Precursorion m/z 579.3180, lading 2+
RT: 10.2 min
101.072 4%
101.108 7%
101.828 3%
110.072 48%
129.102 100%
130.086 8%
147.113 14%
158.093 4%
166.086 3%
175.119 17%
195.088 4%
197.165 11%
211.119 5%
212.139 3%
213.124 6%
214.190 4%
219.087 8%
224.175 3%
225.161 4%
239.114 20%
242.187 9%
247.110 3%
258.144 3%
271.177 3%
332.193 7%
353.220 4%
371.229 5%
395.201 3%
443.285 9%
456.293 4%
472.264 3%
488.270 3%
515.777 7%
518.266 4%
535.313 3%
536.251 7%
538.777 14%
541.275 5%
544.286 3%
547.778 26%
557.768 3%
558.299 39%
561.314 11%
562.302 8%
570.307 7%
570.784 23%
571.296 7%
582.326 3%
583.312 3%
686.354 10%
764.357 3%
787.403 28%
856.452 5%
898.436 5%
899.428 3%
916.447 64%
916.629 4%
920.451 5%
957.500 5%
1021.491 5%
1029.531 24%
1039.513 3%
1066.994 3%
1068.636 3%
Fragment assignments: 101.072 = immonium Q; 101.108 = a1; 158.093 = y1-NH3; 175.119 = y1; 214.190 = a2; 224.175 = b2-H2O; 225.161 = b2-NH3; 242.187 = b2; 353.220 = b3-H2O; 371.229 = b3; 541.275 = y5-NH3; 558.299 = y5; 570.307 = precursor-H2O++; 582.326 = b5-H2O; 583.312 = b5-NH3; 686.354 = y6; 787.403 = y7; 898.436 = y8-H2O; 899.428 = y8-NH3; 916.447 = y8; 1029.531 = y9
Peptide call: KIETQPTGQR (confidence 99%)
Modified residues: none
Molecular formula: C48H84N16O17
Calculated monoisotopic mass: 1156.6200 Da
Mass error: +1.2 ppm
Protein: peptidylprolyl isomerase (AXG93_3506s1310, A0A176VLL2)
Protein positions: 154-163
Taxon: Marchantia polymorpha

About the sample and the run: Species of origin: Marchantia polymorpha. Recorded for this sample: run type: fraction series; material: thallus with rhizoids; pooled conditions: Tak-1, Tak-2, Mpfer-1, Mpmri-1; extract: strong cation exchange fractionation; fraction: SCX fraction 8. The digestion used trypsin. Fragment spectra were generated by HCD and measured on Q Exactive Plus.